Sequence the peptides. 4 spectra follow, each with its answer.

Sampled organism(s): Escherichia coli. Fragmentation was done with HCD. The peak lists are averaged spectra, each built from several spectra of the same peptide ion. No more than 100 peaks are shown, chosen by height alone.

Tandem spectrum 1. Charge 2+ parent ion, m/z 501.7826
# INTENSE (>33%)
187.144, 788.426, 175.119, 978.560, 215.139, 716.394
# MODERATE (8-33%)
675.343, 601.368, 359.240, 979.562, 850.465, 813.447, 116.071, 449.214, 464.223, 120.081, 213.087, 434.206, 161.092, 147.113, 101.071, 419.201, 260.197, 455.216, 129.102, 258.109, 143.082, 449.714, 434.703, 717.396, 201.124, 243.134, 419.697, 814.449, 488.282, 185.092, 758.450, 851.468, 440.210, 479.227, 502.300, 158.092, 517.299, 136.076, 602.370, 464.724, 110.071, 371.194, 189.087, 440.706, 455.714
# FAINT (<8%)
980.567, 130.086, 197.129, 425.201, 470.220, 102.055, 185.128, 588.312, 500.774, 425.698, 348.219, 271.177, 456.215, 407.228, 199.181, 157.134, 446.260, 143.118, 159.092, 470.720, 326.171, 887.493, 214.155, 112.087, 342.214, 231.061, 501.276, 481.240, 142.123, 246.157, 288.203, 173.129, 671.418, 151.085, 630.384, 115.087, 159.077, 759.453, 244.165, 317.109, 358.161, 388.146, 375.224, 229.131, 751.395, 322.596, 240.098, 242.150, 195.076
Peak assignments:
175.119  y1 +R
288.203  y2 +L
359.240  y3 +A
588.312  y5 +ND
675.343  y6 +S
788.426  y7 +L
215.139  b2 +TI
158.092  y1-NH3
271.177  y2-NH3
342.214  y3-NH3
197.129  b2-H2O
187.144  a2
317.109  int SND
388.146  int SNDA
112.087  Imm-R-NH3
Candidate: TILSNDALR
Confidence: confident, 99%
Modifications: none
Calculated monoisotopic mass: 1001.5506 Da
Protein match: Aspartate aminotransferase (aspC, P00509)

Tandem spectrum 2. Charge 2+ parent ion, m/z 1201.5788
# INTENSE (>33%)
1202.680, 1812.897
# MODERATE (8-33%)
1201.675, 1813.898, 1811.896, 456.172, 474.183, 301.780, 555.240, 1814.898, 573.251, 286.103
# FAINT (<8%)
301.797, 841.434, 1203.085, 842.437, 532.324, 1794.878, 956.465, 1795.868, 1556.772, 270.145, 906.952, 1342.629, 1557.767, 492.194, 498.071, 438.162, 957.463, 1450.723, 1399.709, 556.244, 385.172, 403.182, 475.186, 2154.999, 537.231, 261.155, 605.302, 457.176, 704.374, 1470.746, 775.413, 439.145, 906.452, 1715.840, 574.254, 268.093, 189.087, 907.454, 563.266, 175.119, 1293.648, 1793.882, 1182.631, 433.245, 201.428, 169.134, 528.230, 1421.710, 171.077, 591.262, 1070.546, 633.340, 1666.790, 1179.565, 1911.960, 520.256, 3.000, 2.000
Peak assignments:
261.155  y2 +NK
520.256  y4 +QM
633.340  y5 +L
704.374  y6 +A
841.434  y7 +H
956.465  y8 +D
1182.631  y10 +LI
1556.772  y14
1811.896  y17 +PSA
906.452  y17++
189.087  b2 +ST
492.194  b5 +DST
591.262  b6 +V
1793.882  y17-H2O
1794.878  y17-NH3
171.077  b2-H2O
286.103  b3-H2O
474.183  b5-H2O
573.251  b6-H2O
563.266  a6
403.182  int DSTV
475.186  b5-H2O isotope
574.254  b6-H2O isotope
842.437  y7 isotope
906.952  y17++ isotope
907.454  y17++ 2nd isotope
957.463  y8 isotope
1557.767  y14 isotope
1795.868  y17-NH3 isotope
1812.897  y17 isotope
1813.898  y17 2nd isotope
1814.898  y17 3rd isotope
Candidate: STDSTVPSASASELIDHALQMNK
Confidence: confident, 99%
Modifications: none
Calculated monoisotopic mass: 2401.1431 Da
Protein match: Glycerol-3-phosphate acyltransferase (plsB, P0A7A7)

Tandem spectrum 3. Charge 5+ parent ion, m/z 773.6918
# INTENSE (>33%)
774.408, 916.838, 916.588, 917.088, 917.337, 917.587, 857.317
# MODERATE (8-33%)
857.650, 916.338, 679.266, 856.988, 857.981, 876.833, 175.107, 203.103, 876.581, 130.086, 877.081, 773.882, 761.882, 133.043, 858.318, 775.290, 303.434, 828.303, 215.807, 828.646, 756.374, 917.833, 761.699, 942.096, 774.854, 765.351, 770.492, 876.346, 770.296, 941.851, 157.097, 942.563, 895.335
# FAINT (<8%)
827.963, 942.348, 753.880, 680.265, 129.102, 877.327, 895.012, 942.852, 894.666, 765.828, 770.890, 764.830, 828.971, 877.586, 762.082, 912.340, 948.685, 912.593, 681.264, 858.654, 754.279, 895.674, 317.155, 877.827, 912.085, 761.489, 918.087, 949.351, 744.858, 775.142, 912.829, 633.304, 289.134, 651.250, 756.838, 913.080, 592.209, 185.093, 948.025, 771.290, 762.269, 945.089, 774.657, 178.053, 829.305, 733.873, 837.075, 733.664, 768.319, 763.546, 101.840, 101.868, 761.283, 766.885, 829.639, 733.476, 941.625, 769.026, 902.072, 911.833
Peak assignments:
651.250  y10++
856.988  y20+++
948.025  y22+++ +C(cam)I
203.103  b2 +TT
679.266  b5 +C(cam)C(cam)R
592.209  b9++
185.093  b2-H2O
175.107  a2
770.296  parent-NH3^5
133.043  Imm-C(cam)
680.265  b5 isotope
681.264  b5 2nd isotope
770.492  parent-NH3^5 isotope
857.317  y20+++ isotope
857.650  y20+++ 2nd isotope
857.981  y20+++ 3rd isotope
Candidate: TTC(cam)C(cam)RPSC(cam)C(cam)ISSC(cam)C(cam)RPSC(cam)C(cam)ISSC(cam)C(cam)KPSC(cam)C(cam)R
Confidence: fairly confident, 90%
Modifications: carbamidomethylation on C3, carbamidomethylation on C4, carbamidomethylation on C8, carbamidomethylation on C9, carbamidomethylation on C13, carbamidomethylation on C14, carbamidomethylation on C18, carbamidomethylation on C19, carbamidomethylation on C23, carbamidomethylation on C24, carbamidomethylation on C28 and carbamidomethylation on C29
Calculated monoisotopic mass: 3863.4226 Da

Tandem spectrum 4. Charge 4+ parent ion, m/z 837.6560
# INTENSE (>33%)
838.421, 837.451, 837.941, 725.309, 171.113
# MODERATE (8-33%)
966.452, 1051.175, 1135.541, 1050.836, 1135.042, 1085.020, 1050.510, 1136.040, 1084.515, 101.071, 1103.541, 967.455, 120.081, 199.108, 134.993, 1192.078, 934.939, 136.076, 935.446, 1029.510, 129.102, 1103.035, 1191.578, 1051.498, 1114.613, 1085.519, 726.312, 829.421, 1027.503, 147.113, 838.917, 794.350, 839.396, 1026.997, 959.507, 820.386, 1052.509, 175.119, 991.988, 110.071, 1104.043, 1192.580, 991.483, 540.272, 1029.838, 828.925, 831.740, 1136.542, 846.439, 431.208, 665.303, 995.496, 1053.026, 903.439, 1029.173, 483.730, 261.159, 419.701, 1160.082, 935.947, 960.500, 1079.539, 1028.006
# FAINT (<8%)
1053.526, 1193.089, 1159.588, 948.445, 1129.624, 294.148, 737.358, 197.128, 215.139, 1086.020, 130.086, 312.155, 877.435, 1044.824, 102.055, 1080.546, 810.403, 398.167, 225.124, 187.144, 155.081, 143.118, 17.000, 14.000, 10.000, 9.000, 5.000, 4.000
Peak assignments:
147.113  y1 +K
294.148  y2 +M(ox)
431.208  y3 +H
665.303  y5 +AY
794.350  y6 +E
877.435  y14++
934.939  y15++ +D
991.483  y16++ +I
1026.997  y17++ +A
1084.515  y18++ +D
1135.042  y19++ +T
1191.578  y20++ +L
1050.510  y28+++
199.108  b2 +TP
725.309  b8
966.452  b10 +IQ
1079.539  b11 +L
129.102  y1-H2O
130.086  y1-NH3
829.421  y7-CH4SO
1052.509  y18-CH4SO++
1103.035  y19-CH4SO++
1159.588  y20-CH4SO++
820.386  b9-H2O
948.445  b10-H2O
171.113  a2
155.081  int PG
187.144  int LT-CO
197.128  int LT-H2O
215.139  int LT
398.167  int PGAGD
101.071  Imm-Q
102.055  Imm-E
110.071  Imm-H
136.076  Imm-Y
726.312  b8 isotope
935.446  y15++ isotope
935.947  y15++ 2nd isotope
967.455  b10 isotope
991.988  y16++ isotope
1027.503  y17++ isotope
1028.006  y17++ 2nd isotope
1050.836  y28+++ isotope
1051.175  y28+++ 2nd isotope
1051.498  y28+++ 3rd isotope
1053.026  y18-CH4SO++ isotope
1053.526  y18-CH4SO++ 2nd isotope
1080.546  b11 isotope
1085.020  y18++ isotope
1085.519  y18++ 2nd isotope
1086.020  y18++ 3rd isotope
1103.541  y19-CH4SO++ isotope
1104.043  y19-CH4SO++ 2nd isotope
1135.541  y19++ isotope
1136.040  y19++ 2nd isotope
1136.542  y19++ 3rd isotope
1160.082  y20-CH4SO++ isotope
1192.078  y20++ isotope
1192.580  y20++ 2nd isotope
1193.089  y20++ 3rd isotope
Candidate: TPPGAGDEIQLTDAIDM(ox)LIEKETVEAYHM(ox)K
Confidence: fairly confident, 90%
Modifications: oxidation on M17 and oxidation on M29
Calculated monoisotopic mass: 3346.5949 Da
Protein match: UTP--glucose-1-phosphate uridylyltransferase (galU, P0AEP3)